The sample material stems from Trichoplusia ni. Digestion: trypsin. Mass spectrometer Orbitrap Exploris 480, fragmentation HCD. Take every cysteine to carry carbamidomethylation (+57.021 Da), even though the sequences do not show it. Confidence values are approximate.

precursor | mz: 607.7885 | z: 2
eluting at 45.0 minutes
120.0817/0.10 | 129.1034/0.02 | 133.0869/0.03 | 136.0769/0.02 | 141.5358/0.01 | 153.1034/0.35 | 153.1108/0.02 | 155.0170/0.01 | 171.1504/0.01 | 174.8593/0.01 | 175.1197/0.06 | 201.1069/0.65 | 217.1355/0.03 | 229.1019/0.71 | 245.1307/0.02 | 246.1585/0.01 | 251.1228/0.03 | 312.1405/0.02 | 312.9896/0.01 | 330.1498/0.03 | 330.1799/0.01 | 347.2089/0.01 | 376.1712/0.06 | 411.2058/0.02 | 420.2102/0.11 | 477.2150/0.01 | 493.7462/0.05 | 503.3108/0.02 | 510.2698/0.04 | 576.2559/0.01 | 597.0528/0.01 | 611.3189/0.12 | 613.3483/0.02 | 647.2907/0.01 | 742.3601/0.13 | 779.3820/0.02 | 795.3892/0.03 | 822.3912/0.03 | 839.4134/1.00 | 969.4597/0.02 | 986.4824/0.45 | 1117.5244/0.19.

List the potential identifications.
PMFPMTYTAR
Match confidence: 0.99

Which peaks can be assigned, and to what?
y7 (839.41) | b2 (229.10) | a2 (201.11) | y8 (986.48) | y9 (1117.52) | y6 (742.36) | y5 (611.32) | y7++ (420.21) | imm(F) (120.08) | b3 (376.17) | y1 (175.12) | y8++ (493.75) | y4 (510.27) | int(PMT) (330.15) | y7-NH3 (822.39) | int(FP-CO) (217.14) | y8-NH3 (969.46) | int(PMT-H2O) (312.14) | y7-H2O++ (411.21) | imm(Y) (136.08) | int(FP) (245.13) | y2 (246.16) | y3-NH3 (330.18) | y3 (347.21)

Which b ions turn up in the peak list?
b2 and b3.

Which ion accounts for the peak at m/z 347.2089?
m/z 347.2089 corresponds to y3, i.e. the last 3 residues (TAR), charge 1+.

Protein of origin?
Uncharacterized protein LOC113496765 (LOC113496765, A0A7E5VU75), residues 230 to 239 (shared; other genes: 1).